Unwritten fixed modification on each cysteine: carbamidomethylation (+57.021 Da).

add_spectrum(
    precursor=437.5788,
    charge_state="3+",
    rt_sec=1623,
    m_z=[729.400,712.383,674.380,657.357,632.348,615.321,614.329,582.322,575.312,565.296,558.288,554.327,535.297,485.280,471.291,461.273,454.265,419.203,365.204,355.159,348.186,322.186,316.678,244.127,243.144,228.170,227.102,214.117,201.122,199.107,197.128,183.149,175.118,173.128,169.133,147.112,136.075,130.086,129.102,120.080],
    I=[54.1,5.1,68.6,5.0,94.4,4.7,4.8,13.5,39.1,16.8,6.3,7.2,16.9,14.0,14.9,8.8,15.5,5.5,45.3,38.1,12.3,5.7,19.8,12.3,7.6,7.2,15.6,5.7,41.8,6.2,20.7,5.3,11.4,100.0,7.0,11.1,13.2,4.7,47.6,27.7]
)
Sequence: KVPEQPPVNFR
Certainty: firm
Formula: C60H95N17O16
Species: Caenorhabditis elegans
Stretches of unproven order: K1-V2, P3-E4, V8-N9
Labelled peaks:
mz,ion
120.080,immonium F
175.118,y1
228.170,b2
316.678,y5^2
322.186,y2
355.159,int. PEQ
365.204,y6^2
419.203,y3-NH3
454.265,b4
535.297,y4
554.327,a5
565.296,b5-NH3
582.322,b5
615.321,y5-NH3
632.348,y5
729.400,y6

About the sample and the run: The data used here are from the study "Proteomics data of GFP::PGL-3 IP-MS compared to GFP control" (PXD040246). The sample originates from Caenorhabditis elegans. Recorded for this sample: material: embryos; treatment: heat stress (26 °C); extract: GFP-Trap immunoprecipitation. Cleavage enzyme: trypsin. Acquisition: HCD on Orbitrap Exploris 480.